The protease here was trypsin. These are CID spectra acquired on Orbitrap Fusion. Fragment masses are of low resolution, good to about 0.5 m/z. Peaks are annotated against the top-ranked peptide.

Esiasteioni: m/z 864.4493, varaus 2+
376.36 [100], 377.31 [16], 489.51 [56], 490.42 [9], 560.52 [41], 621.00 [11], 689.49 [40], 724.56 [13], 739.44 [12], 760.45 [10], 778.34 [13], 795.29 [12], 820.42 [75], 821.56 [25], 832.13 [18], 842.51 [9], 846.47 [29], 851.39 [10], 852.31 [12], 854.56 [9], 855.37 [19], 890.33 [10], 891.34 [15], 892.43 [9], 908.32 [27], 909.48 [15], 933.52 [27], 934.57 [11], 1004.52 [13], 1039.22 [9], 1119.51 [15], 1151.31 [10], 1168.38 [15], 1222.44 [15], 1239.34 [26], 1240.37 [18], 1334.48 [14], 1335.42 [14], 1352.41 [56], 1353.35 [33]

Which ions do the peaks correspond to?
376.36 (y1 +K(tmt)); 489.51 (y2 +I); 689.49 (y4 +EA); 820.42 (y5 +M); 933.52 (y6 +I); 1004.52 (y7 +A); 1119.51 (y8 +D); 739.44 (y11++ +LNM); 795.29 (b7); 908.32 (b8 +I); 1039.22 (b9 +M); 1168.38 (b10 +E); 1239.34 (b11 +A); 1352.41 (b12 +I); 778.34 (b7-NH3); 890.33 (b8-H2O); 891.34 (b8-NH3); 1151.31 (b10-NH3); 1222.44 (b11-NH3); 1334.48 (b12-H2O); 1335.42 (b12-NH3); 560.52 (y3 or y8++); 855.37 (prec-H2O++); 377.31 (y1 isotope); 490.42 (y2 isotope); 821.56 (y5 isotope); 892.43 (b8-NH3 isotope); 909.48 (b8 isotope); 934.57 (y6 isotope); 1240.37 (b11 isotope); 1353.35 (b12 isotope)

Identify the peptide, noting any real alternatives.
1. SYLNMDAIMEAIK(tmt), probability 99%

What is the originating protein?
Propionyl-CoA carboxylase alpha chain, mitochondrial (Pcca, Q91ZA3), residues 116 to 128.